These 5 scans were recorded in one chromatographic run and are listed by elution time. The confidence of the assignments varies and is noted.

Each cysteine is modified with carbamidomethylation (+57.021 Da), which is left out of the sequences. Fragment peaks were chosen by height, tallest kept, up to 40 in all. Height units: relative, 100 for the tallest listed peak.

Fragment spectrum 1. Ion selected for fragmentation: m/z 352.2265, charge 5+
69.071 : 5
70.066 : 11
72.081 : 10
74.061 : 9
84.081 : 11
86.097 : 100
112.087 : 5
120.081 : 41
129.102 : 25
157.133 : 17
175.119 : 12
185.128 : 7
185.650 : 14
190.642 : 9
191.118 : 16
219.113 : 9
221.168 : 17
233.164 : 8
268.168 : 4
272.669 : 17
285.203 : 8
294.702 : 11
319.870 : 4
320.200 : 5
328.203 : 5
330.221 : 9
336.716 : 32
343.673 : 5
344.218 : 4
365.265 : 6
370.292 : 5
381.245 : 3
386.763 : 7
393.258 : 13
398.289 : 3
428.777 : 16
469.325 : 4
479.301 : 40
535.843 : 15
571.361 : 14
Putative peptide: RKIAFAITAIKGVGRR
Probability: 99%
Alternative assignments: none in contention
Elemental formula: C79H141N27O18
Residues the ladder does not order: R1-K2, G12-R15
Identified fragments:
V immonium: 72.081
T immonium: 74.061
K-NH3 immonium: 84.081
L/I immonium: 86.097
R-NH3 immonium: 112.087
F immonium: 120.081
internal IA-CO: 157.133
y(1): 175.119
internal IA: 185.128
b(3)-H2O++: 190.642
internal AF-CO: 191.118
internal AF: 219.113
y(5)++: 272.669
b(2): 285.203
y(9)+++: 319.870
y(6)-NH3++: 328.203
y(6)++: 336.716
b(6)++: 344.218
a(3): 370.292
y(11)+++: 381.245
y(7)++: 393.258
b(3): 398.289
y(8)++: 428.777
b(4): 469.325
y(9)++: 479.301
y(10)++: 535.843
y(11)++: 571.361

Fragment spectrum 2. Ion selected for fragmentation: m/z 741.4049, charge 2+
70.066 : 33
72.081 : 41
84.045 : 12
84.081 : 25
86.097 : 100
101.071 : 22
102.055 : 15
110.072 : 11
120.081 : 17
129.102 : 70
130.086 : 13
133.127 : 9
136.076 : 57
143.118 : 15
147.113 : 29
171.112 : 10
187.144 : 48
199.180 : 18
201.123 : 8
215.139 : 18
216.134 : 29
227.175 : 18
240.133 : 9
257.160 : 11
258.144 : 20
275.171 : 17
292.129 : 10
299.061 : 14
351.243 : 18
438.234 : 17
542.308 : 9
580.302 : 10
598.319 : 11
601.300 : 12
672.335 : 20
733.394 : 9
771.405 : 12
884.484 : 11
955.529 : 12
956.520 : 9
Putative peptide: [-17.0265]-QSISKALVAYYQK
Probability: 99%
Alternative assignments: none in contention
Elemental formula: C69H108N16O20
Residues the ladder does not order: Q1-S4
Identified fragments:
V immonium: 72.081
a(1): 84.045
K-NH3 immonium: 84.081
L/I immonium: 86.097
Q immonium: 101.071
y(1)-H2O: 129.102
y(1)-NH3: 130.086
Y immonium: 136.076
internal VA-CO: 143.118
y(1): 147.113
internal VA: 171.112
internal SI: 201.123
internal SK: 216.134
y(2)-H2O: 257.160
y(2)-NH3: 258.144
y(2): 275.171
internal YQ: 292.129
y(3): 438.234
y(9)++: 542.308
b(6)-H2O: 580.302
b(6): 598.319
y(4): 601.300
y(5): 672.335
y(6): 771.405
y(7): 884.484
y(8): 955.529

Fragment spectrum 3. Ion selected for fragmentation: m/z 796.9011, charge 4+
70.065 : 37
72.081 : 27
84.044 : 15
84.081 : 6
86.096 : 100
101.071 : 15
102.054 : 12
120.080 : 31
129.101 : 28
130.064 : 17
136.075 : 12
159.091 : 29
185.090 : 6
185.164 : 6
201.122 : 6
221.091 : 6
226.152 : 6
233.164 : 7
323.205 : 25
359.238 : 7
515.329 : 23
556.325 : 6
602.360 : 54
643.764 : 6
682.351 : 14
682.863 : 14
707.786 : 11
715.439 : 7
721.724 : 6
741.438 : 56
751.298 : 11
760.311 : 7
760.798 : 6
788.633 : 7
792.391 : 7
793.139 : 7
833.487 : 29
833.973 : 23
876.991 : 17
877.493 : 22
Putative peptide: EEKDKDDQEWESPSPPKPTVFISGVIAR
Probability: 90%
Alternative assignments: none in contention
Elemental formula: C141H218N36O48
Residues the ladder does not order: E1-E11, P13-S14, P15-F21, G24-V25, I26-R28
Identified fragments:
P immonium: 70.065
V immonium: 72.081
E-H2O immonium: 84.044
K-NH3 immonium: 84.081
L/I immonium: 86.096
Q immonium: 101.071
a(1): 102.054
F immonium: 120.080
W immonium: 159.091
b(3)-H2O++: 185.090
internal TV: 201.122
internal PK: 226.152
internal PPK: 323.205
y(3): 359.238
y(5): 515.329
y(6): 602.360
b(10)-NH3++: 643.764
b(11)-H2O++: 707.786
y(7): 715.439
y(14)++: 741.438
b(12)-H2O++: 751.298
b(12)++: 760.311
prec-H2O++++: 792.391
y(16)++: 833.487
y(17)++: 876.991
y(17)++ iso1: 877.493

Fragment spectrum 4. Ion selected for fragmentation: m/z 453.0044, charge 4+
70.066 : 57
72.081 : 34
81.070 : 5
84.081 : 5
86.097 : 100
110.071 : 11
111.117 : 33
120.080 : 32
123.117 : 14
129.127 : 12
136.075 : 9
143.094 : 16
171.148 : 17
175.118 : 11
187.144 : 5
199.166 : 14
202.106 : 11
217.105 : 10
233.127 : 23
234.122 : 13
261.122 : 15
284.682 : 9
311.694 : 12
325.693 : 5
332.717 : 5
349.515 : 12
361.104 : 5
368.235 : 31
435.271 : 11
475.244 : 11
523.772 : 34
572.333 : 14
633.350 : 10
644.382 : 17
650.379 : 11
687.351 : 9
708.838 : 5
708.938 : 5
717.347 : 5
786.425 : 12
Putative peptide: KRFFALPYVDHFLR
Probability: 99%
Alternative assignments: none in contention
Elemental formula: C89H129N23O18
Residues the ladder does not order: K1-A5, F12-L13
Identified fragments:
P immonium: 70.066
V immonium: 72.081
K-NH3 immonium: 84.081
L/I immonium: 86.097
H immonium: 110.071
F immonium: 120.080
Y immonium: 136.075
y(1): 175.118
internal PY-CO: 233.127
internal PY: 261.122
b(5)++: 325.693
y(8)+++: 349.515
y(3): 435.271
y(7)++: 475.244
y(8)++: 523.772
y(4): 572.333
b(5)-NH3: 633.350
b(5): 650.379
y(5): 687.351
y(6): 786.425

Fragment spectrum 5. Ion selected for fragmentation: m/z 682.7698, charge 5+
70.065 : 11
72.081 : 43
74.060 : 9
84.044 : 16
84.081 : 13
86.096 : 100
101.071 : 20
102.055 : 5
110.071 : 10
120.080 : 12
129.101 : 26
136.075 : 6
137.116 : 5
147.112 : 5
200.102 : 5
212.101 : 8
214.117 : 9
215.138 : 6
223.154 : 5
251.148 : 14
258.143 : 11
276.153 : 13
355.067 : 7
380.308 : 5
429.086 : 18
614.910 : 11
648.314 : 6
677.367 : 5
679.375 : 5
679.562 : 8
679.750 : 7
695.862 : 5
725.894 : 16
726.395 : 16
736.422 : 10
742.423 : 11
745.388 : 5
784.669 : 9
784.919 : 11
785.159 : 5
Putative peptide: KDSLSVNEFKELVTQQLPHLLKDVGSLDEK
Probability: 60%
Alternative assignments: another sequence or form, probability 40%
Identified fragments:
P immonium: 70.065
V immonium: 72.081
y(1)++: 74.060
E-H2O immonium: 84.044
K-NH3 immonium: 84.081
L/I immonium: 86.096
Q immonium: 101.071
E immonium: 102.055
H immonium: 110.071
F immonium: 120.080
y(1)-H2O: 129.101
y(1): 147.112
internal VN: 214.117
internal HL-CO: 223.154
internal HL: 251.148
y(2)-H2O: 258.143
y(2): 276.153
y(6): 648.314
y(12)++: 677.367
b(12)++: 695.862
y(13)++: 725.894
y(13)++ iso1: 726.395
b(13)++: 745.388

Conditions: Sample origin: Homo sapiens. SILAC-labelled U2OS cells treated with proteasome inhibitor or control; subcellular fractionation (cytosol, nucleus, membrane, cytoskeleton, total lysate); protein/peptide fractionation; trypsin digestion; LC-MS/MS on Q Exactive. Sample details: strain: U2OS; material: cells; method: SILAC labelling, Q Exactive. enzyme=trypsin. Fragmentation mode: HCD.